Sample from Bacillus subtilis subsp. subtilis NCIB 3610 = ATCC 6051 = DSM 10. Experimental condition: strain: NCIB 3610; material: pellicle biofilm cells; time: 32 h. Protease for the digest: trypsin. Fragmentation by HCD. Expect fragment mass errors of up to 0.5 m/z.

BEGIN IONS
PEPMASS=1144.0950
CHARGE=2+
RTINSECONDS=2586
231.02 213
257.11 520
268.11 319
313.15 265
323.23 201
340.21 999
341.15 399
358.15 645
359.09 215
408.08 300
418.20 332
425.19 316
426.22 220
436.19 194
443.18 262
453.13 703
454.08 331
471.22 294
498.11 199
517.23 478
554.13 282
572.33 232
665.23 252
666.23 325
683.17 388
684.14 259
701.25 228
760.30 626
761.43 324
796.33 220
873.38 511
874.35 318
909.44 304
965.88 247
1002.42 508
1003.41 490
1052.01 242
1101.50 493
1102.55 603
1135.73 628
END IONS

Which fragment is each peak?
257.11 → b3
358.15 → b4
359.09 → b4 13C
418.20 → y3
443.18 → a5
453.13 → b5-H2O
471.22 → b5
517.23 → y4
554.13 → b6-H2O
572.33 → b6
683.17 → b7-H2O
701.25 → b7
760.30 → y6
761.43 → y6 13C
796.33 → b8-H2O
873.38 → y7
874.35 → y7 13C
909.44 → y16++
965.88 → y17++
1002.42 → y8
1052.01 → y19++
1101.50 → y9

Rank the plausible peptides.
GQATITEIDGTVVEINEVRDK
How sure: secure, 99%

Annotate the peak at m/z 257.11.
What appears at m/z 257.11 is b3, namely the first 3 residues (GQA), charge 1+.

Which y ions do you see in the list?
y3, y4, y6, y7, y8, y9, y16, y17 and y19.

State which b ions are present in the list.
b3, b4, b5, b6 and b7.